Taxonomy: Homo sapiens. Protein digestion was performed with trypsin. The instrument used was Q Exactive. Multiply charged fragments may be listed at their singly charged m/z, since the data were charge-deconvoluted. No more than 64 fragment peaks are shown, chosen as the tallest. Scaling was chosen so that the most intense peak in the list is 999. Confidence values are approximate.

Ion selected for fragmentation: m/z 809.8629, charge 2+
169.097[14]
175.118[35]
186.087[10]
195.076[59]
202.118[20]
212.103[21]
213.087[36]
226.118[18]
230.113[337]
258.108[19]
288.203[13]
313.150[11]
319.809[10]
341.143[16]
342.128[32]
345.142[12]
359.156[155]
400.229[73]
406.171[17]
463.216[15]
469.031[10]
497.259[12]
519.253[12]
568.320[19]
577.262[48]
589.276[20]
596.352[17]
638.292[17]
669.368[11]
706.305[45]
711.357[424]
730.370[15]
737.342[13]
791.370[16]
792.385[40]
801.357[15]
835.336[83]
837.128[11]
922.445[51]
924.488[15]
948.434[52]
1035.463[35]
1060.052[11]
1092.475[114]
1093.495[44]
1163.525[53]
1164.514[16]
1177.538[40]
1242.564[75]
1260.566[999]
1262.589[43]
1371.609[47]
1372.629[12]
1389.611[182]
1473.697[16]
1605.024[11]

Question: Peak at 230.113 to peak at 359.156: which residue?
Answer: With a residue mass of 129.043, glutamate (E) matches the gap of 129.043.

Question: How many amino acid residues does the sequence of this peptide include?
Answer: The peptide is 15 residues long.

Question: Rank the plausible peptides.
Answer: {"TQEPAGSLEENNSDK": "99%"}

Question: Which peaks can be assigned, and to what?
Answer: y4 (463.216), y5 +N (577.262), y6 +E (706.305), y7 +E (835.336), y8 +L (948.434), y9 +S (1035.463), y10 +G (1092.475), y11 +A (1163.525), y12 +P (1260.566), y13 +E (1389.611), b2 +TQ (230.113), b3 +E (359.156), y12-H2O (1242.564), y13-H2O (1371.609), b2-H2O (212.103), b2-NH3 (213.087), b3-H2O (341.143), b3-NH3 (342.128), a2 (202.118), precursor-NH3^2 (801.357), internal PA (169.097), internal PAG (226.118), internal QE (258.108), internal PAGS (313.150)

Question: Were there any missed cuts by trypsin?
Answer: Count: 0.

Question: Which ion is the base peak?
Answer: Identity of m/z 1260.566: y12 - the last 12 residues (PAGSLEENNSDK), charge 1+.